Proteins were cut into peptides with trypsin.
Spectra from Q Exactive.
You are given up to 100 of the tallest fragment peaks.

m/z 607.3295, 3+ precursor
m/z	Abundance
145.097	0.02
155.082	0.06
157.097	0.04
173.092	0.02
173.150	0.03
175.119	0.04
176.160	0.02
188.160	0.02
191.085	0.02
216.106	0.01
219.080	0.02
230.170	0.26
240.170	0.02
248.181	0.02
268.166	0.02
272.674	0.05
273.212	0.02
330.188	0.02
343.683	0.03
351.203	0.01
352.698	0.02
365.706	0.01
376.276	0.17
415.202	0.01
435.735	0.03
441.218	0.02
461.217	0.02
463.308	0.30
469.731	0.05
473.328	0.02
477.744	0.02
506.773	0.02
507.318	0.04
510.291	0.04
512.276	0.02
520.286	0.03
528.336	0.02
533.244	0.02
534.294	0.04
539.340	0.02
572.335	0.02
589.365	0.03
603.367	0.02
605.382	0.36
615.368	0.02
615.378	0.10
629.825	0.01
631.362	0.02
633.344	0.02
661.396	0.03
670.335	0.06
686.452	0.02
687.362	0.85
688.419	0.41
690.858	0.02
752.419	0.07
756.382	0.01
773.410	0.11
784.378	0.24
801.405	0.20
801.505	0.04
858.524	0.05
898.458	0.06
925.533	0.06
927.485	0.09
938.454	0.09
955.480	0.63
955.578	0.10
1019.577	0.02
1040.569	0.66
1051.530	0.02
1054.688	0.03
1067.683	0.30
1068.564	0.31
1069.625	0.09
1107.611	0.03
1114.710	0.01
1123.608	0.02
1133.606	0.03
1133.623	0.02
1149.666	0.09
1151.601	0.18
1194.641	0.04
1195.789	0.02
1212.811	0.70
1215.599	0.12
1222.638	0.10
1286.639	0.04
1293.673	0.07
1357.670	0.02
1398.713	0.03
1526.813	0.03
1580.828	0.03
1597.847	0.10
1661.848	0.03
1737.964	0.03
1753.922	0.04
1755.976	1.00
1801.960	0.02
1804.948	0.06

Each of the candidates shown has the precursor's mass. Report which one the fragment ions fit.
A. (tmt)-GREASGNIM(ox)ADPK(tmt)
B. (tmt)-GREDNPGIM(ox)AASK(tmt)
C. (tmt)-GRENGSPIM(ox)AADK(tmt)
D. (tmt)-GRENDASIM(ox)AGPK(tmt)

B.

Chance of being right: 0.99
Assignments: 230.17 = cleaved tag; 268.17 = int. PGI; 376.28 = y1; 415.20 = int. PGIM(ox); 441.22 = b6-NH3++; 463.31 = y2; 469.73 = b7-NH3++; 510.29 = y8++; 572.34 = b3; 605.38 = y4; 670.34 = b4-NH3; 687.36 = b4; 688.42 = y5-CH4SO; 752.42 = y5; 773.41 = a5; 784.38 = b5-NH3; 801.41 = b5; 801.51 = y6-CH4SO; 858.52 = y7-CH4SO; 898.46 = b6; 927.49 = a7; 938.45 = b7-NH3; 955.48 = b7; 955.58 = y8-CH4SO; 1019.58 = y8; 1040.57 = a8; 1051.53 = b8-NH3; 1068.56 = b8; 1069.63 = y9-CH4SO; 1133.62 = y9; 1151.60 = b9-CH4SO; 1215.60 = b9; 1222.64 = b10-CH4SO; 1286.64 = b10; 1293.67 = b11-CH4SO; 1357.67 = b11